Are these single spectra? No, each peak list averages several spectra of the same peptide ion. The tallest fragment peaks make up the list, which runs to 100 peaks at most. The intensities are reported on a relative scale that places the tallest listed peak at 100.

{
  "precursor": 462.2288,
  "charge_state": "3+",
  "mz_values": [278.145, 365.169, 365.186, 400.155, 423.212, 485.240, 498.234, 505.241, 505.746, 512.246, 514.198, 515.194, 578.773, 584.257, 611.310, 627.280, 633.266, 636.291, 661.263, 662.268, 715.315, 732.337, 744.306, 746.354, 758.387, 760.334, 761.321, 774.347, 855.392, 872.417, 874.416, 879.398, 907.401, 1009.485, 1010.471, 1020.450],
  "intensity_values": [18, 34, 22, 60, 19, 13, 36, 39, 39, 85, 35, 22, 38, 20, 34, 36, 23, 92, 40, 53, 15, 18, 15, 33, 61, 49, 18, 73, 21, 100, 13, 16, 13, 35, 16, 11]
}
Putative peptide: LDFHNFVFSMK
Reliability: 0.99
PTMs: none
Formula: C66H93N15O16S
Theoretical neutral mass: 1383.6645 Da
Intensity explained: 71%
Cleavages seen: 9 of 10
Residues whose order the peaks leave open: M10-K11
Fragment matches: y2+ +MK at 278.145 | y3+ +S at 365.186 | y4+ +F at 512.246 | y5+ +V at 611.310 | y6+ +F at 758.387 | y7+ +N at 872.417 | y8+ +H at 1009.485 | y8++ at 505.241 | y9++ +F at 578.773 | y10++ +D at 636.291 | b5+ at 627.280 | b6+ +F at 774.347 | b7-H2O+ at 855.392 | a6+ at 746.354 | internal DFH at 400.155 | internal HNFV at 498.234 | internal DFHN at 514.198 | y8++ iso1 at 505.746 | internal DFHN iso1 at 515.194 | y8+ iso1 at 1010.471

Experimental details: The specimen is from Zea mays. Ions fragmented via CID.